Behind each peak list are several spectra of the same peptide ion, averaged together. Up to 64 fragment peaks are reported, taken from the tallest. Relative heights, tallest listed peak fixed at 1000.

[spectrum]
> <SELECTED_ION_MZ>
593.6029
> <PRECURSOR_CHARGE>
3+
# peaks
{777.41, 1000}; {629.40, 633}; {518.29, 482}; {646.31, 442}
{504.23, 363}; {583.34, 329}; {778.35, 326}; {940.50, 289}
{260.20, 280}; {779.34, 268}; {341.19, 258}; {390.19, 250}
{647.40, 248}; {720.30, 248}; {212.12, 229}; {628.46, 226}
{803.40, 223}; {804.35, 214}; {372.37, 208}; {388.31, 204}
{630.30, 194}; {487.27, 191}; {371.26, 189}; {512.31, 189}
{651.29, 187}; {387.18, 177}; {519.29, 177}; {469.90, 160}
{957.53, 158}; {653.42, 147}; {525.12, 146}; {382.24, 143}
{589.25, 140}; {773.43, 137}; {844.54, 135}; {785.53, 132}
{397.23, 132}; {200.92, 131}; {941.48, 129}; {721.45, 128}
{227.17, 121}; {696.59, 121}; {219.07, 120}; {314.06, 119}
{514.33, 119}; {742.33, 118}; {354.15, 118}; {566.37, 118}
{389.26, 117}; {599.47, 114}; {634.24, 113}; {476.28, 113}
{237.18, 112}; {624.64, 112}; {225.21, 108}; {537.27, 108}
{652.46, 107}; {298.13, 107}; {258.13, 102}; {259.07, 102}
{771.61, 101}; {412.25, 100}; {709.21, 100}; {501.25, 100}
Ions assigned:
260.20 → y2
389.26 → y3
518.29 → y4
646.31 → y5
777.41 → y6
940.50 → y7
212.12 → b2
341.19 → b3
504.23 → b4
651.29 → b5
371.26 → y3-H2O
501.25 → y4-NH3
634.24 → b5-NH3
629.40 → y10-H2O(2+) or y5-NH3
720.30 → b6-H2O or y11(2+)
519.29 → y4 iso1
647.40 → y5 iso1
778.35 → y6 iso1
941.48 → y7 iso1
Top candidate: NPEYFSTYMQEELK, probability 0.99
Modified residues: none; Intensity explained: 46%; Bond coverage: 10 of 13; Protein: Uncharacterized protein YoaC (yoaC, P64490); Residues: 83-96

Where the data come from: This sample is of Escherichia coli origin. Precursor fragmentation: HCD. Fragments were measured at unit resolution, so match them within 0.5 m/z.